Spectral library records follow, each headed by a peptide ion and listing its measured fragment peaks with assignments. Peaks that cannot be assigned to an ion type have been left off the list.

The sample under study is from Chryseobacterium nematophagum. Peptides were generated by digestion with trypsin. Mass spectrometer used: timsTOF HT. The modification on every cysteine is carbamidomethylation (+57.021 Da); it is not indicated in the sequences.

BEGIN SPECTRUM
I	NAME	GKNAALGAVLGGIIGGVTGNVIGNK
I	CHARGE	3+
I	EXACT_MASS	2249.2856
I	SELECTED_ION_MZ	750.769
#Mass Int. Annotation
1015.5582 100.00 y11
1122.6630 64.11 b13
802.4429 57.71 y8
701.3969 48.27 y7
1009.5742 41.53 b12
958.5301 30.88 y10
1128.6382 28.37 y12
1549.8960 20.97 b18
431.2593 18.31 y4
505.2932 18.27 b12^2
782.4525 17.68 b9
1820.0211 17.31 b21
553.3212 13.83 b13-17^2
1349.7909 12.72 b16
1420.8636 12.28 a17
901.5147 11.98 y9
564.8303 11.80 y12^2
1448.8706 11.72 b17
683.3848 11.02 b8
1217.7297 7.99 b14-18
530.3311 7.95 y5
895.5267 7.43 b10
555.3208 7.10 b6
END SPECTRUM
Estimated confidence: firm